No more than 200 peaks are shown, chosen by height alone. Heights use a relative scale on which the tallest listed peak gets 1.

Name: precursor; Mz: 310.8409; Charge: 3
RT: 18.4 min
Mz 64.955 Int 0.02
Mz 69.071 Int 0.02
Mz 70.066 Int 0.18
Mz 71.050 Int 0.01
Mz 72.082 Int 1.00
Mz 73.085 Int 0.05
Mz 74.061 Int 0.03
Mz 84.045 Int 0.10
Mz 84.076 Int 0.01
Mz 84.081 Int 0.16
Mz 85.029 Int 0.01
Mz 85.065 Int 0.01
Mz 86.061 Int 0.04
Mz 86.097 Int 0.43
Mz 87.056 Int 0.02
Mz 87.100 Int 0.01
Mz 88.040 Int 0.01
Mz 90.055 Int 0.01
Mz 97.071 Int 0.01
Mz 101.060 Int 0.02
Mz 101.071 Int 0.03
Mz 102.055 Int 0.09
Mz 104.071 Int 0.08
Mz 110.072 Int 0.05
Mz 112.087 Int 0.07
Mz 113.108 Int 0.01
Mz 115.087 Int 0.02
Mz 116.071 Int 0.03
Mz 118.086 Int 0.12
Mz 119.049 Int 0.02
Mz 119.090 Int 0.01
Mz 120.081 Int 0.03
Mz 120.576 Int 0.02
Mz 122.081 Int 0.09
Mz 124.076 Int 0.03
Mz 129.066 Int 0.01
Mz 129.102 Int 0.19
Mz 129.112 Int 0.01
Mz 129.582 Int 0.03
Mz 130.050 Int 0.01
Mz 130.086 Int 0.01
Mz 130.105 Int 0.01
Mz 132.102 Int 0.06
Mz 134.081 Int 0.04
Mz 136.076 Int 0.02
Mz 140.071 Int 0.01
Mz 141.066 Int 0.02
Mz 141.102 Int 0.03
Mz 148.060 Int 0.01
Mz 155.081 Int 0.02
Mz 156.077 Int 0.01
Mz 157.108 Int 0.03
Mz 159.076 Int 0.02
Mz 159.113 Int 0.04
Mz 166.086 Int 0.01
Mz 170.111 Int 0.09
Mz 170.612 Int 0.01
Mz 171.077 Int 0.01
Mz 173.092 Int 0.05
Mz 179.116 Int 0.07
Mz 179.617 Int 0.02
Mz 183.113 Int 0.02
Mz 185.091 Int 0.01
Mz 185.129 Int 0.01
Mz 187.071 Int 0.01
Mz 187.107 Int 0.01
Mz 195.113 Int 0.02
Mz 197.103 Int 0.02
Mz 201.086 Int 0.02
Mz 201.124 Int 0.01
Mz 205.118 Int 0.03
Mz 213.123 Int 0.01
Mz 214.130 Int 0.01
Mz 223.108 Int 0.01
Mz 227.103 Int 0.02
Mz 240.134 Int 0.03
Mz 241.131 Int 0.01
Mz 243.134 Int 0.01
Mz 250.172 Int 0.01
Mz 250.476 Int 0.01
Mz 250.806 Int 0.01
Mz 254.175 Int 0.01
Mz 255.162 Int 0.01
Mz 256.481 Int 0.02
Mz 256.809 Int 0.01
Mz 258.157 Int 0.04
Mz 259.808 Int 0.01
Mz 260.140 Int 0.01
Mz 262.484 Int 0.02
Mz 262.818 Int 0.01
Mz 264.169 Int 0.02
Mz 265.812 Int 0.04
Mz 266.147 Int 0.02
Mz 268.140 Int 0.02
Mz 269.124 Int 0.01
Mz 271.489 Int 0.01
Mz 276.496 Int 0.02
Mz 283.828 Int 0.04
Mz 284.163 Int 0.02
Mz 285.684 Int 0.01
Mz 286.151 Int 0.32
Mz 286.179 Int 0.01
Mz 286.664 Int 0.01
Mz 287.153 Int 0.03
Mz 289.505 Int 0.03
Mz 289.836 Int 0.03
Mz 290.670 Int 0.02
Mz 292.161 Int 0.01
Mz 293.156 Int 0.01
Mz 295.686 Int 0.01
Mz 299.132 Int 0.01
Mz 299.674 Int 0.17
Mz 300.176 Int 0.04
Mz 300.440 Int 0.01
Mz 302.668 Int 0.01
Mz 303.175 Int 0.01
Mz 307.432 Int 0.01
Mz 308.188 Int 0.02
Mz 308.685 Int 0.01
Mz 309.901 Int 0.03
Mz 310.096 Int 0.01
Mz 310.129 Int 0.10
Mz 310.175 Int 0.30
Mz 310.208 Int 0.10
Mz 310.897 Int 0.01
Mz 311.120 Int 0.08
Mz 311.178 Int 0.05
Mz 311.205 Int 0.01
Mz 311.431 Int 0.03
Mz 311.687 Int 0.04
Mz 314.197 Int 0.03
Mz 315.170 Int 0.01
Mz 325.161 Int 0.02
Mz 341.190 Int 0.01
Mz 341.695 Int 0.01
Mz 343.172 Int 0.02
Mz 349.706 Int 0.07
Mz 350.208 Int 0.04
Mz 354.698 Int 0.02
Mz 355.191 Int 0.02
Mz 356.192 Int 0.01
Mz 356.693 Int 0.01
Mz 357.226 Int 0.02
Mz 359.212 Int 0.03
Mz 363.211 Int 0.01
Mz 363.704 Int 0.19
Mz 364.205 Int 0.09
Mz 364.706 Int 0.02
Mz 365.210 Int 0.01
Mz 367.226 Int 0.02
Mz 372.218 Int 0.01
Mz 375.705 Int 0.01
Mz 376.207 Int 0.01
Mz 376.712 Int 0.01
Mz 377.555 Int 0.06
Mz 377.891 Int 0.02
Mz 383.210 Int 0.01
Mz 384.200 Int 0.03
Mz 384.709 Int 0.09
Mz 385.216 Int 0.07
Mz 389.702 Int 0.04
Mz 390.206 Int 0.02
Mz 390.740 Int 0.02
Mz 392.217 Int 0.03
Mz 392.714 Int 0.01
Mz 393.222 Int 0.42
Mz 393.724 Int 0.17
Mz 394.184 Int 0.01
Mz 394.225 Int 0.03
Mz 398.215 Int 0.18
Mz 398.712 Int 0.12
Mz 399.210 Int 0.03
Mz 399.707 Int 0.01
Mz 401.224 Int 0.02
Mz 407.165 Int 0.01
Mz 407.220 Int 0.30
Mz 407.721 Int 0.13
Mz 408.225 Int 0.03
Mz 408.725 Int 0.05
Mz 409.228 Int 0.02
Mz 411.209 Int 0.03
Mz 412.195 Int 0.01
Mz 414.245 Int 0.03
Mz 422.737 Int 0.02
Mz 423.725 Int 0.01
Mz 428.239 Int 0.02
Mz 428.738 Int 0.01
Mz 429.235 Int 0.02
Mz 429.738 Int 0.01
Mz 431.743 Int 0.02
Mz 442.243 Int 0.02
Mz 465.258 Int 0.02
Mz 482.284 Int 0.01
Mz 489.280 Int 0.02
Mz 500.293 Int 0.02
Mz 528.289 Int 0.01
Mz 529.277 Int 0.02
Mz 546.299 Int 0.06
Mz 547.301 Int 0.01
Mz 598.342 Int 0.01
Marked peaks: 72.08 immonium V | 73.09 immonium V M+1 | 84.05 immonium E-18 | 101.07 immonium Q | 102.06 immonium E | 112.09 immonium R-17 | 118.09 y1 | 119.09 y1 M+1 | 129.11 a1 | 187.11 y2-18 | 205.12 y2 | 214.13 int(GR) | 258.16 a2 | 268.14 b2-18 | 269.12 b2-17 | 286.15 b2 | 287.15 b2 M+1 | 290.67 b5-18^2+ | 299.67 b5^2+ | 300.18 b5^2+ M+1 | 315.17 y3-18 | 354.70 b6-18^2+ | 355.19 b6-17^2+ | 357.23 a3 | 363.70 b6^2+ | 364.21 b6^2+ M+1 | 364.71 b6^2+ M+2 | 365.21 b6^2+ M+3 | 385.22 b3 | 398.22 b7-18^2+ | 407.22 b7^2+ | 407.72 b7^2+ M+1 | 408.23 b7^2+ M+2 | 414.25 a4 | 442.24 b4 | 489.28 y4 | 528.29 y5-18 | 529.28 y5-17 | 546.30 y5 | 547.30 y5 M+1 | 598.34 b5
Peptide call: REVGRQSV - very high, 99%
Mods: none | Precursor mass error: -3.7 ppm | Bonds covered: 6 of 7 | Precursor neutral mass: 929.501 Da | Stretches of unproven order: R1-E2

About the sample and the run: The biological source of the sample is Homo sapiens. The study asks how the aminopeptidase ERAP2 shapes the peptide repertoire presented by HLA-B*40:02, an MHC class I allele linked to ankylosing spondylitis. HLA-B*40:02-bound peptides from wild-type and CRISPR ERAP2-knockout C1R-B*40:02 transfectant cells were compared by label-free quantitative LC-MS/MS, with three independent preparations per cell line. Conditions of this sample: strain: HMy2.C1R transfected with HLA-B*40:02; material: B lymphoblastoid cells; extract: HLA class I-bound peptides (W6/32 immunoaffinity, acid elution). The peptides went into the measurement without being digested by a protease. Instrument = Q Exactive; fragmentation = HCD.